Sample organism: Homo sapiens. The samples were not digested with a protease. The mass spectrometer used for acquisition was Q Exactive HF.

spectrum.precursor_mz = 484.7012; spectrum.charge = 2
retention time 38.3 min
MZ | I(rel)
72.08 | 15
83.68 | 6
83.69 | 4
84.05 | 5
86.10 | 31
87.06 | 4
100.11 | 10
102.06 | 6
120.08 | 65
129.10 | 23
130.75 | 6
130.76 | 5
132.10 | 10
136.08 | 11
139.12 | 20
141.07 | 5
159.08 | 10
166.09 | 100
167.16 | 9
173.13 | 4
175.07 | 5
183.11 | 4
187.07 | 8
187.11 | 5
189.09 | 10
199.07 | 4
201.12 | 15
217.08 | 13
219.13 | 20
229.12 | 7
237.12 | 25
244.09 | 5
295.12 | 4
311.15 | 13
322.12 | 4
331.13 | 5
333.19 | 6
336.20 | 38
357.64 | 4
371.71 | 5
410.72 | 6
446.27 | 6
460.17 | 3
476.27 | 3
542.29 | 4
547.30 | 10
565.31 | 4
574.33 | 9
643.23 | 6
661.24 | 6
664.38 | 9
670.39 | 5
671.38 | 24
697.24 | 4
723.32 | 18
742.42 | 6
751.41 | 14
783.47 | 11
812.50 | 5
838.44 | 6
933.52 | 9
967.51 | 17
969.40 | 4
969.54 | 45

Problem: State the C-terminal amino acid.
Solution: That is phenylalanine (F).

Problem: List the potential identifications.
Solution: SENENSAAF
Match confidence: 0.99
Other contenders: none close

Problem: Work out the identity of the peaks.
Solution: 84.05 = immonium E-H2O, 87.06 = immonium N, 102.06 = immonium E, 120.08 = immonium F, 166.09 = y1+, 189.09 = a2+, 199.07 = b2-H2O+, 217.08 = b2+, 237.12 = y2+, 331.13 = b3+, 460.17 = b4+, 643.23 = b6-H2O+, 661.24 = b6+
Probable co-eluting peptide: GEIKHVSSL, 2+, precursor 485.27. Ions: 132.10 = y1+, 187.07 = b2+, 219.13 = y2+, 542.29 = y5+, 565.31 = b5+, 664.38 = b6+, 670.39 = y6+, 751.41 = b7+, 783.47 = y7+, 838.44 = b8+